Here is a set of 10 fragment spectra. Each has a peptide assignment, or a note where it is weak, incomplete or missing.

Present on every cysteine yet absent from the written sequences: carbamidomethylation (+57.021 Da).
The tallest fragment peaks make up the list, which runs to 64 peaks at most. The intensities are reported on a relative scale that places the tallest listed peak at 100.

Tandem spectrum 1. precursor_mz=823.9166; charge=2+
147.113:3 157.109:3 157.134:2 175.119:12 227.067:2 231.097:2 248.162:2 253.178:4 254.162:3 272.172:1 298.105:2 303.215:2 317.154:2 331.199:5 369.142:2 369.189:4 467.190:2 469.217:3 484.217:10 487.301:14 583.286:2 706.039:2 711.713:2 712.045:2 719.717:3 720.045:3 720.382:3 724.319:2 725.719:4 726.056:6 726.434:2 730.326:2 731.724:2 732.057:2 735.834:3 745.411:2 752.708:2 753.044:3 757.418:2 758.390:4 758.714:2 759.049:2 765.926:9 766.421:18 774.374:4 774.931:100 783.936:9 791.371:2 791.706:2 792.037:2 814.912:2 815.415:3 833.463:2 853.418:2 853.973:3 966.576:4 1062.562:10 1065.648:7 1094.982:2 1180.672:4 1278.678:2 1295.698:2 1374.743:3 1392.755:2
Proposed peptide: RPDDVPLSLS[Phospho]PSKR, probability 80% / RPDDVPLS[Phospho]LSPSKR, probability 15%
Explained peaks under the best match: y1 (175.119), y2 (303.215), y4 (487.301), b2 (254.162), b3 (369.189), b4 (484.217), b5 (583.286), y1-H2O (157.109), y9-H3PO4 (966.576), y10-H3PO4 (1065.648), y11-H3PO4 (1180.672), y12-H3PO4 (1295.698), y13-H3PO4 (1392.755), b4-NH3 (467.190), b10-H3PO4 (1062.562), b13-H3PO4 (1374.743), parent-H3PO4(2+) (774.931), parent-H2O(2+) (814.912), parent-H2O(2+) 13C (815.415)

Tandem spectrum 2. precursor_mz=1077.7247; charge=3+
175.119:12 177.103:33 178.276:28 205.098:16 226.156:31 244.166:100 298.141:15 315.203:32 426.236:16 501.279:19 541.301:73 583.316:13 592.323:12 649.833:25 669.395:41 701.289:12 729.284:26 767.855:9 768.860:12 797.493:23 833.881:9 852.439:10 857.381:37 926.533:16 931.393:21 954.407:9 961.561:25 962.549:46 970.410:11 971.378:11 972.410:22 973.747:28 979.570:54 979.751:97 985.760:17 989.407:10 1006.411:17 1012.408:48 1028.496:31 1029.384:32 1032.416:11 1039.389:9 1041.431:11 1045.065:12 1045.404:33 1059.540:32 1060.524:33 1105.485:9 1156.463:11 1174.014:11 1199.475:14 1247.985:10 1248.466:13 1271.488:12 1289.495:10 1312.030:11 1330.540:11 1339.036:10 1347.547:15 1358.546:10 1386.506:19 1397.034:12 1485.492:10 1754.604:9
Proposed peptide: GFEEEHKDS[Phospho]DDDS[Phospho]S[Phospho]DDEQEKKPEAPK, probability 99%
Error: -0.1 ppm
Explained peaks: y2 (244.166), y3 (315.203), y5 (541.301), y6 (669.395), y7 (797.493), y8 (926.533), y10(2+) (592.323), y11(2+) (649.833), b2 (205.098), b6 (729.284), b7 (857.381), b8 (972.410), y2-H2O (226.156), y4-H2O (426.236), y10-H2O(2+) (583.316), b8-H2O (954.407), b9-H3PO4 (1041.431), b10-H3PO4 (1156.463), b11-H3PO4 (1271.488), b12-H3PO4 (1386.506), b24-H2O(2+) (1485.492), a2 (177.103), a6 (701.289), parent-H3PO4(3+) (1045.065), internal PEA (298.141), parent-H3PO4(3+) 13C (1045.404)

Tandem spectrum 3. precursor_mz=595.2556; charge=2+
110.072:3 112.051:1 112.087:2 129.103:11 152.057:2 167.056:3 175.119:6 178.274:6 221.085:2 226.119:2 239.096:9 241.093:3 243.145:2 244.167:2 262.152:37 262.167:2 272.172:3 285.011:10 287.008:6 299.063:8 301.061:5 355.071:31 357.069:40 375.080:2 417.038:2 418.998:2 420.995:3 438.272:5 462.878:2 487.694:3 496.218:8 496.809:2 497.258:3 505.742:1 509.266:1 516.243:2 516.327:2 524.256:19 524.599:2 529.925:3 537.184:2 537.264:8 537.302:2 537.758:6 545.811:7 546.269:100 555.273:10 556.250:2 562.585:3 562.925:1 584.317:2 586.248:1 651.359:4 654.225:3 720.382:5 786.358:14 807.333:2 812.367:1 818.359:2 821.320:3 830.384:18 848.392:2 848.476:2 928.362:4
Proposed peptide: KRETS[Phospho]MDSR, probability 80% / KRET[Phospho]SMDSR, probability 20%
Explained peaks under the best match: y1 (175.119), y2 (262.152), b7 (928.362), y7-H3PO4 (807.333), b5-H3PO4 (584.317), b7-H3PO4 (830.384), parent-H3PO4(2+) (546.269), parent-H2O(2+) (586.248), Imm-R-NH3 (112.087)

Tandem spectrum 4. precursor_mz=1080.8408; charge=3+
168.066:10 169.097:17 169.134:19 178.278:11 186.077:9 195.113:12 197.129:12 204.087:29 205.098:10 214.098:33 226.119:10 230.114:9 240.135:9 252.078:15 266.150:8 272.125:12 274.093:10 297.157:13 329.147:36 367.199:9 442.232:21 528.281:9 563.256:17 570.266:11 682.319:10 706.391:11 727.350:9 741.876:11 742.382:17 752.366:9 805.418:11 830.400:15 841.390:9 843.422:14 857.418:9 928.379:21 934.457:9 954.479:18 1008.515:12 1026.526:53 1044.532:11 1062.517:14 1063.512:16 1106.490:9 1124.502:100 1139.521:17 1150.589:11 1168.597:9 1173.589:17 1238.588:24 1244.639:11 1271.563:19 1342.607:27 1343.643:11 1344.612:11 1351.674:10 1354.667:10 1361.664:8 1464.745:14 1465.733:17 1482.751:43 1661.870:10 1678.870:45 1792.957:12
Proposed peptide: unassigned

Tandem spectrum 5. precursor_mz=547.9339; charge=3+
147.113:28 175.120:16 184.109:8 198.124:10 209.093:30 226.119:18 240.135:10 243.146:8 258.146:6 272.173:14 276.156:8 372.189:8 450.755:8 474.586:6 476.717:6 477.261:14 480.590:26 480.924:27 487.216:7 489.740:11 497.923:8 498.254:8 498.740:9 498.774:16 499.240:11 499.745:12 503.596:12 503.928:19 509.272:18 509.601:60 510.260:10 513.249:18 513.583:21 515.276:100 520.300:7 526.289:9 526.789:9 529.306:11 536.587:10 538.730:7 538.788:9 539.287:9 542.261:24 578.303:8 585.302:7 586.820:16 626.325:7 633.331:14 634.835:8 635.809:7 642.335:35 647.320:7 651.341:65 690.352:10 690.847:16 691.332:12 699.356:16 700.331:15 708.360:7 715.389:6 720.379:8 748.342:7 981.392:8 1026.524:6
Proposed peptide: NKEDEKIRS[Phospho]SVEK, probability 55% / NKEDEKIRSS[Phospho]VEK, probability 45%
Explained peaks under the best match: y1 (147.113), y2 (276.156), y10(2+) (635.809), y11(2+) (700.331), b2 (243.146), b3 (372.189), b4 (487.216), b12(2+) (748.342), y2-H2O (258.146), y9-H3PO4(2+) (529.306), y10-H3PO4(2+) (586.820), y11-H3PO4(2+) (651.341), y12-H3PO4(2+) (715.389), b2-NH3 (226.119), b10-H3PO4(2+) (585.302), b11-H3PO4(2+) (634.835), b12-H3PO4(2+) (699.356), parent-H3PO4(3+) (515.276), parent-NH3(3+) (542.261)

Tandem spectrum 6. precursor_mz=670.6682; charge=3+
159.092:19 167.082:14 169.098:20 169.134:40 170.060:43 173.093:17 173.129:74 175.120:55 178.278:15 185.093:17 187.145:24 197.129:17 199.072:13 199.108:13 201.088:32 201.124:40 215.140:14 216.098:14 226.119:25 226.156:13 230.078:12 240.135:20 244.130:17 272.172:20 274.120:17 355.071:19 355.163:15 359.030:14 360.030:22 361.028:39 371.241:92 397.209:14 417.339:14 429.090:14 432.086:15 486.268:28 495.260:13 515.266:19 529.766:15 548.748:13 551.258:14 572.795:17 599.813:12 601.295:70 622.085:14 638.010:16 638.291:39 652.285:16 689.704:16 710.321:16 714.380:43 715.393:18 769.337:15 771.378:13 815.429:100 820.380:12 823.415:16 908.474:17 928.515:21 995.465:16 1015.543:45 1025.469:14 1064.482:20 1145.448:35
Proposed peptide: SISQQKS[Phospho]GVSITIDDPVR, probability 55% / SIS[Phospho]QQKSGVSITIDDPVR, probability 40%
Explained peaks under the best match: y1 (175.120), y3 (371.241), y4 (486.268), y5 (601.295), y6 (714.380), y7 (815.429), y8 (928.515), y9 (1015.543), b2 (201.124), b9 (995.465), b15(2+) (820.380), b10-H2O (1064.482), a2 (173.129), parent-H3PO4(3+) (638.010), internal PV-CO (169.134), internal IT-CO (187.145), internal PV (197.129), internal IT (215.140), internal SQ (216.098), internal GVS-H2O (226.119), internal GVS (244.130), y6 13C (715.393)

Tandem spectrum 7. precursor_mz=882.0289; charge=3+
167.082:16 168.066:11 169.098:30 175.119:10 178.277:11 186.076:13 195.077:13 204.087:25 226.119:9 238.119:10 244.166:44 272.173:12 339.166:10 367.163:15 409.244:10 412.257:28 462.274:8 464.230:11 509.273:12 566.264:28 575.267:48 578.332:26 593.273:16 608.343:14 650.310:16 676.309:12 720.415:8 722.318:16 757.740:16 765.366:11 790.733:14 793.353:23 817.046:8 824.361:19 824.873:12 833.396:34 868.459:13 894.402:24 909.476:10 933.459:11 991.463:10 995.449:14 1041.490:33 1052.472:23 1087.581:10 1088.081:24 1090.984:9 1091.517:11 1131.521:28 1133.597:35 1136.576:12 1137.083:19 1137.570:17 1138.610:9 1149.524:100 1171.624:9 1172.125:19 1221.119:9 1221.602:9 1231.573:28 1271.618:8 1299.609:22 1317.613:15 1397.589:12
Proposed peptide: unknown

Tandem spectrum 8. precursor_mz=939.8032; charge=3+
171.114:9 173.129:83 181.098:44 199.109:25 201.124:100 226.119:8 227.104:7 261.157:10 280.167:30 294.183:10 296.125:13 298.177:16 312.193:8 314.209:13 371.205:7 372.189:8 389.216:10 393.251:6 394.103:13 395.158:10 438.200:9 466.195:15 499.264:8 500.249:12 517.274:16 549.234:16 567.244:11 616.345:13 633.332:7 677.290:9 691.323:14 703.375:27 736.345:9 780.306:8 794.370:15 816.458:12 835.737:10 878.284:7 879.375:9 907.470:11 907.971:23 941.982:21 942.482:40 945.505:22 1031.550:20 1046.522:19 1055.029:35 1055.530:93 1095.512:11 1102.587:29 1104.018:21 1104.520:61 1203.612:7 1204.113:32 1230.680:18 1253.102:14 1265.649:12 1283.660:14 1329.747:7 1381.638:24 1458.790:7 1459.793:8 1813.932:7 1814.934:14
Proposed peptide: TVLPTVPES[Phospho]PEEEVKASQLSVQQNK, probability 99%
Error: +1.2 ppm
Explained peaks: y2 (261.157), y3 (389.216), y4 (517.274), y5 (616.345), y6 (703.375), y7 (816.458), y9 (1031.550), y10 (1102.587), y11 (1230.680), y12 (1329.747), y13 (1458.790), y16 (1813.932), y16(2+) (907.470), y19(2+) (1104.018), b2 (201.124), b3 (314.209), y3-H2O (371.205), y3-NH3 (372.189), y4-H2O (499.264), y4-NH3 (500.249), y17-H3PO4(2+) (941.982), y19-H3PO4(2+) (1055.029), y19-NH3(2+) (1095.512), y22-H3PO4(2+) (1203.612), b4-H2O (393.251), a2 (173.129), internal PT-CO (171.114), internal PT-H2O (181.098), internal PT (199.109), internal PE (227.104), internal PTV-H2O (280.167), internal LPT-H2O (294.183), internal PTV (298.177), internal LPT (312.193), internal PES[Phospho] (394.103), y16(2+) 13C (907.971), y17-H3PO4(2+) 13C (942.482), y13 13C (1459.793), y16 13C (1814.934)

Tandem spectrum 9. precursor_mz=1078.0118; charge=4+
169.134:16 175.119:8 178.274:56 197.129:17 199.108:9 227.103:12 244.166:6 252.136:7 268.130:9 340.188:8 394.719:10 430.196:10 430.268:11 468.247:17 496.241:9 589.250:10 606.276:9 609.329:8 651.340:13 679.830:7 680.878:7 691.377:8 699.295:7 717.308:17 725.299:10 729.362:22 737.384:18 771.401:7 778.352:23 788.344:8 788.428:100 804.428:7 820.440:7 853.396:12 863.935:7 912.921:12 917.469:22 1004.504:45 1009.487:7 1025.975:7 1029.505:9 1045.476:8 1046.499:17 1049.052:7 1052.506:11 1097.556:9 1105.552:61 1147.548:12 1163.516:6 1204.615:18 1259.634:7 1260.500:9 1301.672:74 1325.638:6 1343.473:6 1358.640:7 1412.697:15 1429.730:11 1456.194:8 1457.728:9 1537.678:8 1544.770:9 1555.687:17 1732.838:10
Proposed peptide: TNRS[Phospho]SVKT[Phospho]PEPVVPTAPELQPSTSTDQPVTSEPTSQVTR, probability 50% / TNRSS[Phospho]VKT[Phospho]PEPVVPTAPELQPSTSTDQPVTSEPTSQVTR, probability 35% / T[Phospho]NRSSVKT[Phospho]PEPVVPTAPELQPSTSTDQPVTSEPTSQVTR, probability 10%
Explained peaks under the best match: y1 (175.119), y6 (691.377), y7 (788.428), y7(2+) (394.719), y8 (917.469), y9 (1004.504), y10 (1105.552), y11 (1204.615), y12 (1301.672), y12(2+) (651.340), y13 (1429.730), y14 (1544.770), y16 (1732.838), y19(2+) (1009.487), b6 (725.299), b7 (853.396), b10 (1260.500), b13 (1555.687), b13(2+) (778.352), b16(2+) (912.921), b18(2+) (1025.975), y7-NH3 (771.401), y13-NH3 (1412.697), b12-H3PO4 (1358.640), b12-H3PO4(2+) (679.830), b13-H3PO4 (1457.728), b13-H2O (1537.678), b13-H3PO4(2+) (729.362), b16-H3PO4(2+) (863.935), b20-H3PO4(2+) (1097.556), internal PV-CO (169.134), internal PV (197.129), internal PT (199.108), internal PE (227.103), internal PEL (340.188), internal PELQ (468.247), internal PTAPE (496.241), internal PSTSTD (589.250), internal PTAPEL (609.329)

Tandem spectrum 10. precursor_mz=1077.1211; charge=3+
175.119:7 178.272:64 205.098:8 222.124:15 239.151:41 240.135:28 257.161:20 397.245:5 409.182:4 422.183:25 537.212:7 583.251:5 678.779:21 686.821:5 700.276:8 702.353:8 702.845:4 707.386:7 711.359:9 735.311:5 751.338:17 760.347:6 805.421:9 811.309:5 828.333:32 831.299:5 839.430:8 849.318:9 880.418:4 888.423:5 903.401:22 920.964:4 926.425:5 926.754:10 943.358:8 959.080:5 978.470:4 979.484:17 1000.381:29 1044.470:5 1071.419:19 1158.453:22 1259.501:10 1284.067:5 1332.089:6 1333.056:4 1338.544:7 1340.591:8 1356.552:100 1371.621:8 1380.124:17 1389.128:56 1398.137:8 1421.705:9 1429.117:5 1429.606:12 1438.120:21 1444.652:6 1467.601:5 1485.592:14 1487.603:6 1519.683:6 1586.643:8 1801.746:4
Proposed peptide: KQPPSS[Phospho]RLSSLS[Phospho]SQTEPTSAGDQYDCSR, probability 10% / KQPPS[Phospho]SRLSSLS[Phospho]SQTEPTSAGDQYDCSR, probability 10% / KQPPS[Phospho]S[Phospho]RLSSLSSQTEPTSAGDQYDCSR, probability 10% / KQPPSSRLS[Phospho]S[Phospho]LSSQTEPTSAGDQYDCSR, probability 5% / anything else, probability 65%
Explained peaks under the best match: y1 (175.119), y3 (422.183), y4 (537.212), y5 (700.276), y6 (828.333), y7 (943.358), y8 (1000.381), y9 (1071.419), y10 (1158.453), y11 (1259.501), y12 (1356.552), y12(2+) (678.779), y13 (1485.592), y14 (1586.643), y16 (1801.746), b2 (257.161), y6-NH3 (811.309), y12-H2O (1338.544), y26-H3PO4(2+) (1438.120), b2-H2O (239.151), b2-NH3 (240.135), b16-H3PO4(2+) (888.423), parent-H3PO4(3+) (1044.470)

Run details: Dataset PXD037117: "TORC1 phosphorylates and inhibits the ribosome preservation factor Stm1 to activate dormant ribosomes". The study's record names Saccharomyces cerevisiae and Homo sapiens. The mass spectrometer was Orbitrap Fusion Lumos.